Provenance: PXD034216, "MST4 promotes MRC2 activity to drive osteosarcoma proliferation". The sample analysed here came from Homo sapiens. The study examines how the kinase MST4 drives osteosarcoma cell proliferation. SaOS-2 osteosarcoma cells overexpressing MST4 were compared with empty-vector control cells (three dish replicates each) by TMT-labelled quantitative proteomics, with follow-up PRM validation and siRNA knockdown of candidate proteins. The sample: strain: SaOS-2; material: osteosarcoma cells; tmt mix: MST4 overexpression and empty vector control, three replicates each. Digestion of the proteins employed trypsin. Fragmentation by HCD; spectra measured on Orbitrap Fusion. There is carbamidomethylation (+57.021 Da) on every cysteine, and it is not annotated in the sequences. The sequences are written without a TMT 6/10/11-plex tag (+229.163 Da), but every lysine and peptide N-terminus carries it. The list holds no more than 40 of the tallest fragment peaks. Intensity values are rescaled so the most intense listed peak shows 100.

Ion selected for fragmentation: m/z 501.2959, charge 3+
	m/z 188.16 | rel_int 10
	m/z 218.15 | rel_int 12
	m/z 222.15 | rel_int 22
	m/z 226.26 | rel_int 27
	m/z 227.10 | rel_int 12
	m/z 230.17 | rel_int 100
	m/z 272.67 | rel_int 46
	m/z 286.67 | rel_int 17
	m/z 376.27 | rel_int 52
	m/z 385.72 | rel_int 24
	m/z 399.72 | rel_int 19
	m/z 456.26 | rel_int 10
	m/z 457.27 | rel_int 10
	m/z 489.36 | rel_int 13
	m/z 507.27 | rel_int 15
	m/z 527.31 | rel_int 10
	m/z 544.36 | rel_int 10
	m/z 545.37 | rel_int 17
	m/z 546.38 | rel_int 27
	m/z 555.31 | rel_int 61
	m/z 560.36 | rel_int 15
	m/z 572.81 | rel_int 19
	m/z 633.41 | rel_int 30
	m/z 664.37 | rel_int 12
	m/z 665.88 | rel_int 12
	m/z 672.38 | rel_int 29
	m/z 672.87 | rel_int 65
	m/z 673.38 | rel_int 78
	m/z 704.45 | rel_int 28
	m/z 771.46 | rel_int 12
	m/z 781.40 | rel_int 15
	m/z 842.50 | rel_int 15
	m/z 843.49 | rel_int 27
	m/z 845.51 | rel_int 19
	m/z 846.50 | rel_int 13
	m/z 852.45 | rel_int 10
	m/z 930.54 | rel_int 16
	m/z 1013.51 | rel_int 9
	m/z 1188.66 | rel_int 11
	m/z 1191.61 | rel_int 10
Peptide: GREPEASGLK (confidence 0.99)
Modifications: only the fixed ones; Calculated mass: 1500.8666 Da; Precursor error: -0.5 ppm; Taxon: Homo sapiens; Neutral mass: 1500.866 Da; Order taken from the database: G1-R2, P4-E5
Matched peaks: 222.15 = b2^2+, 230.17 = whole tag, 286.67 = b3^2+, 376.27 = y1, 399.72 = b5^2+, 457.27 = y7-NH3^2+, 489.36 = y2, 507.27 = b8^2+, 546.38 = y3, 555.31 = b3-NH3, 633.41 = y4, 704.45 = y5, 781.40 = b5-NH3, 852.45 = b6-NH3, 930.54 = y7, 1013.51 = b8